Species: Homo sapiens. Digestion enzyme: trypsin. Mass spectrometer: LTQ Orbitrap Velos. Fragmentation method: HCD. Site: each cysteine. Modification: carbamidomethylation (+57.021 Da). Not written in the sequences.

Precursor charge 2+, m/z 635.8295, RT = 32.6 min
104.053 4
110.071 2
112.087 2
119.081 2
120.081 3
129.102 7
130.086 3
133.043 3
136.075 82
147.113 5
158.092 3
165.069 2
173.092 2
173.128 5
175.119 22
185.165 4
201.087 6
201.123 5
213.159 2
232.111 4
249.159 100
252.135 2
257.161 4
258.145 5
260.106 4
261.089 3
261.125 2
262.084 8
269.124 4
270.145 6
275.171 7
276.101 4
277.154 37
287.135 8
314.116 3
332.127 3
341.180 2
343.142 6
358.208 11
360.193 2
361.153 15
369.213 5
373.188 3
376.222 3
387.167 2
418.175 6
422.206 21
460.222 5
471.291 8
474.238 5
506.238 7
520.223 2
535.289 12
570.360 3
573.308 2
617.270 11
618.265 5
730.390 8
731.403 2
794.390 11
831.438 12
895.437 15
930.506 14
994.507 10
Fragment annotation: [(249.159, "a2"), (136.075, "Imm-Y"), (277.154, "b2"), (422.206, "y3"), (895.437, "y7"), (361.153, "internal VTC"), (930.506, "y8-CH4SO"), (831.438, "b7-H2O"), (535.289, "y4"), (358.208, "b3-H2O"), (794.390, "y6"), (994.507, "y8"), (730.390, "y6-CH4SO"), (262.084, "internal TC"), (471.291, "y4-CH4SO"), (129.102, "y1-H2O"), (275.171, "y2"), (343.142, "internal VTC-H2O"), (460.222, "internal VTCV"), (201.123, "internal VT"), (258.145, "y2-NH3"), (474.238, "internal IVTC"), (147.113, "y1"), (173.128, "internal VT-CO"), (185.165, "internal IV-CO"), (104.053, "Imm-M"), (257.161, "y2-H2O"), (260.106, "internal CV"), (232.111, "internal CV-CO"), (276.101, "internal M[+15.9949]Q"), (373.188, "internal CVI"), (570.360, "y5-CH4SO"), (130.086, "y1-NH3"), (133.043, "Imm-C(cam)"), (376.222, "b3"), (261.125, "internal IM[+15.9949]"), (360.193, "internal VIM[+15.9949]"), (520.223, "internal CVIM[+15.9949]"), (213.159, "internal IV")]
Peptide: YIVTCVIM[+15.9949]QK 0.99
Modifications: oxidation on M8
Molecular formula: C56H95N13O16S2
Mass error: -1.3 ppm
Share of listed intensity explained: 80%
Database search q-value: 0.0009
Source protein: Dynein light chain Tctex-type 1 (DYNLT1, P63172)
Position in protein: 63-72
Order not shown by the fragments: Y1-I2, C5-V6